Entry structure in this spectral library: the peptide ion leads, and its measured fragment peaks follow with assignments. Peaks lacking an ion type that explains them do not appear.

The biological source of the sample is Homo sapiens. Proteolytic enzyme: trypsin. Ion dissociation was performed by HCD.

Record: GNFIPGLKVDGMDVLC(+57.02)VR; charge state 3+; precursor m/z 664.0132
779.906(100) <y14²⁺>
319.140(95) <b3>
172.071(79) <b2>
120.081(62) <immonium F>
1064.485(37) <y9>
1163.554(32) <y10>
949.458(28) <y8>
268.165(28) <int. IPG>
155.081(26) <int. PG>
646.366(19) <y5>
396.260(19) <int. PGLK>
547.302(16) <y4>
175.119(15) <y1>
291.145(14) <a3>
761.396(13) <y6>
610.356(13) <int. PGLKVD>
495.329(11) <int. PGLKV>
434.217(10) <y3>
155.045(10) <b2-NH3>
770.901(8) <y14-H2O²⁺>
836.452(7) <y15²⁺>
1291.648(7) <y11>
242.186(7) <int. LK>
404.229(6) <a4>
731.380(6) <y13²⁺>
702.872(5) <y12²⁺>
432.225(5) <b4>
892.436(4) <y7>
301.129(3) <b3-H2O>
104.053(3) <immonium M>
274.185(3) <y2>
302.113(3) <b3-NH3>
398.275(2) <int. GLKV>
Est. probability: 0.99

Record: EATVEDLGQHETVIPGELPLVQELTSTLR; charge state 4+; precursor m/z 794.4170
284.124(100) <b3-H2O>
947.514(82) <y8>
397.208(62) <int. IPGE>
577.330(49) <y5>
1522.735(49) <b14>
628.864(49) <y11²⁺>
1256.720(49) <y11>
819.456(47) <y7>
690.414(47) <y6>
1046.583(38) <y9>
211.144(34) <int. IP>
476.282(33) <y4>
155.081(24) <int. PG>
183.149(24) <int. IP-CO>
1504.728(18) <b14-H2O>
1409.644(16) <b13>
646.791(15) <b12-H2O²⁺>
1391.641(15) <b13-H2O>
696.324(15) <b13-H2O²⁺>
389.249(14) <y3>
607.345(13) <int. PGELPL>
383.192(12) <b4-H2O>
1159.661(12) <y10>
930.491(12) <y8-NH3>
310.212(11) <int. VIP>
826.959(11) <y15²⁺>
438.270(10) <int. PLVQ>
175.119(9) <y1>
465.255(9) <y8-H2O²⁺>
258.109(8) <int. QE>
567.313(7) <int. PLVQE>
655.796(7) <b12²⁺>
173.092(7) <a2>
1292.576(7) <b12-H2O>
903.422(6) <b17²⁺>
929.510(6) <y8-H2O>
959.975(6) <b18²⁺>
288.203(6) <y2>
228.134(6) <int. VQ>
1209.546(5) <b11>
302.134(5) <b3>
1310.577(5) <b12>
705.333(5) <b13²⁺>
300.155(5) <int. GEL>
685.405(5) <y12²⁺>
801.440(5) <y7-H2O>
201.087(5) <b2>
Est. probability: 0.99